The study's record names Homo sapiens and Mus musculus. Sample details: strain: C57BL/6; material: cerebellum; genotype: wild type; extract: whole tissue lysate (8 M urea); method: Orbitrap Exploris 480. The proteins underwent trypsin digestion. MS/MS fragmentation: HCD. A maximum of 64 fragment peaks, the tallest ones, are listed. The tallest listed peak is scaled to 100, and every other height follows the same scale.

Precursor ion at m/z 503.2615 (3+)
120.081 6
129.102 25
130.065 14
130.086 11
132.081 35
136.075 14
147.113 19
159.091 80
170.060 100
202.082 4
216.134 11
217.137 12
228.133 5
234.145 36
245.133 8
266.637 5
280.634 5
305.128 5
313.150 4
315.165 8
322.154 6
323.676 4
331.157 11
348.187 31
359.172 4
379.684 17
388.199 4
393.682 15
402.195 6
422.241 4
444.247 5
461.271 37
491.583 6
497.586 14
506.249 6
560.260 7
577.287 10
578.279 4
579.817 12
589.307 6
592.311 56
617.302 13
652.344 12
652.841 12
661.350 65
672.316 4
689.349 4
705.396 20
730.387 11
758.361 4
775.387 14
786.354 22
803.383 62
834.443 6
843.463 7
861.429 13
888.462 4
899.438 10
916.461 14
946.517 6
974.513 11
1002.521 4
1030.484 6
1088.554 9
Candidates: {"WYRAPEIMLNSK": 0.99}
Formula: C69H106N18O18S
Calculated mass: 1506.7653 Da
Matched intensity: 70%
Bond coverage: 11 of 11
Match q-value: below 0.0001
What each peak is:
ion	m/z
W immonium	159.09
y11++	661.35
b6	803.38
y5	592.31
y4	461.27
y2	234.15
y3	348.19
y1-H2O	129.10
b6-NH3	786.35
y6	705.40
y1	147.11
b6-NH3++	393.68
precursor-NH3+++	497.59
a6	775.39
Y immonium	136.08
b7	916.46
y11-NH3++	652.84
y11-H2O++	652.34
y10++	579.82
internal IM-CO	217.14
y1-NH3	130.09
y3-NH3	331.16
y2-H2O	216.13
b4	577.29
b7-NH3	899.44
internal IM	245.13
internal LNS	315.17
b4-NH3	560.26
y7	834.44
b3	506.25
b6++	402.20
a2	322.15
b8-NH3	1030.48
internal LN	228.13
y4-NH3	444.25
b4-NH3++	280.63
internal NS	202.08
y9	1002.52
internal MLN	359.17